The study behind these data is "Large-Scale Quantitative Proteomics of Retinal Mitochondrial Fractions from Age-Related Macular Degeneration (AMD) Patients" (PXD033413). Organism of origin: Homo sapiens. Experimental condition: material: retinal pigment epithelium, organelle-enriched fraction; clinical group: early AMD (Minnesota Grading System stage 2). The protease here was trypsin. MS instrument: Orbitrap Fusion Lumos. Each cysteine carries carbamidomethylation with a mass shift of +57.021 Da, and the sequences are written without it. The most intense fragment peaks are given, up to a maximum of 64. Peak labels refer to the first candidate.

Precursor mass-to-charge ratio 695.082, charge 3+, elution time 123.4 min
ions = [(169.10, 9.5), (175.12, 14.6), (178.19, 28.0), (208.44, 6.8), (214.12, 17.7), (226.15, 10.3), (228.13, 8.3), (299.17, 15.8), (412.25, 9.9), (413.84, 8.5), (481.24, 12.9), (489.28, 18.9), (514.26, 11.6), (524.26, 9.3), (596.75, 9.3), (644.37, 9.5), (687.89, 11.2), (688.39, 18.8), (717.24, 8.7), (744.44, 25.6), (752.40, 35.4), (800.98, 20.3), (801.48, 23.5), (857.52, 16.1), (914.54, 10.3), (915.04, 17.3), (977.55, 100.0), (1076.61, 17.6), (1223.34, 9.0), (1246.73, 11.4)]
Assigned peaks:
977.55	y8
752.40	y6
744.44	y13++
801.48	y14++ M+1
800.98	y14++
489.28	y8++
214.12	int VN
1076.61	y9
915.04	y16++ M+1
857.52	y15++
299.17	int LQG
175.12	y1
481.24	int HLET
1246.73	y11
687.89	y12++
226.15	int PK
914.54	y16++
228.13	int NL
Peptide candidates: {"GVVNLLLQGLVPKPHLETR": 0.99}
Modifications: none
Formula: C95H163N27O25
Calculated monoisotopic mass: 2082.2313 Da
Share of listed intensity explained: 74%
Source protein: Sorting nexin-19 (SNX19, Q92543)
Location: 214-232
Species: Homo sapiens
Observed mass: 2082.224 Da
Order not fixed by the main ion series: G1-V3, G9-L10, P12-K13, P14-T18